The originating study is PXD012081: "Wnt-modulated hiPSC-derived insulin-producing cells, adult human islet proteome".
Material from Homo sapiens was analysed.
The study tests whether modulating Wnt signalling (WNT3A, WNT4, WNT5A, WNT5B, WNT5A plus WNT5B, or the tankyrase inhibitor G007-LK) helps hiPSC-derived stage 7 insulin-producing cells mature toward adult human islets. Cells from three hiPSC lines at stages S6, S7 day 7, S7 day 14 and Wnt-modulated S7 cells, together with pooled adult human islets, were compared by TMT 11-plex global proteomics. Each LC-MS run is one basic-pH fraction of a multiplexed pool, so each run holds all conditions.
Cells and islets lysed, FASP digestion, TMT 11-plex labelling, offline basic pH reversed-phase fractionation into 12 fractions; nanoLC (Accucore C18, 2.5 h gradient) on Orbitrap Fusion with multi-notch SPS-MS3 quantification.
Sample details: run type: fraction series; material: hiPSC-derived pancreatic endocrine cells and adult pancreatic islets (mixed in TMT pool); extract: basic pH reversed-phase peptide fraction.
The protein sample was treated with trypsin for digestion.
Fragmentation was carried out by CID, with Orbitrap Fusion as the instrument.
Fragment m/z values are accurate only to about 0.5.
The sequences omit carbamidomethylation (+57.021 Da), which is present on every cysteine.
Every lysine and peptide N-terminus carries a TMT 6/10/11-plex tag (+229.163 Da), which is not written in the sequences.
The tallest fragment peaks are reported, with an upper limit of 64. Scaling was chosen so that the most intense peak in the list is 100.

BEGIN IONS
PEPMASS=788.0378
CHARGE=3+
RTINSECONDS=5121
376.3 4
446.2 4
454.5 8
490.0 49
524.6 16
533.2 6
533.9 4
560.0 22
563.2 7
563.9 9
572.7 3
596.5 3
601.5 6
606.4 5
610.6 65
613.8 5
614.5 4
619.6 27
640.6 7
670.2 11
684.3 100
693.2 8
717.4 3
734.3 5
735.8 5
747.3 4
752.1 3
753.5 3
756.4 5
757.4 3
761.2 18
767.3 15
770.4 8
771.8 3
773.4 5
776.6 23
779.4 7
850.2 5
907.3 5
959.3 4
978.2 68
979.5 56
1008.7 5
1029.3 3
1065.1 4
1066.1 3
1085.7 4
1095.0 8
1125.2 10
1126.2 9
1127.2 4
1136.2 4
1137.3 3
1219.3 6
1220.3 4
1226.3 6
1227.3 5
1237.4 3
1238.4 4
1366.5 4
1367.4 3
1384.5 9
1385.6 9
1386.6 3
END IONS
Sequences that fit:
1. FETGDAGASATFPM(+15.99)QCSALR, probability 0.85
2. FETGDAGASATFP(+15.99)MQCSALR, probability 0.10
Chemical formula: C97[13C]4H157N26[15N]O34S2; Monoisotopic mass: 2361.0932 Da; Bond coverage: 8 of 19; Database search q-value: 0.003
Labelled peaks (top candidate): 978.2 is y8 | 610.6 is b11-H2O++ | 490.0 is y8++ or b8++ | 619.6 is b11++ | 560.0 is b10-H2O++ or b10-NH3++ | 761.2 is b5-H2O | 1125.2 is y9 | 1126.2 is y9 isotope | 1384.5 is b12 or y12 | 779.4 is b5 | 1226.3 is y10 | 734.3 is y6 | 907.3 is b7 | 613.8 is y10++ | 850.2 is b6 | 1227.3 is y10 isotope | 1136.2 is b10 | 446.2 is y4 | 1237.4 is b11 | 1137.3 is b10 isotope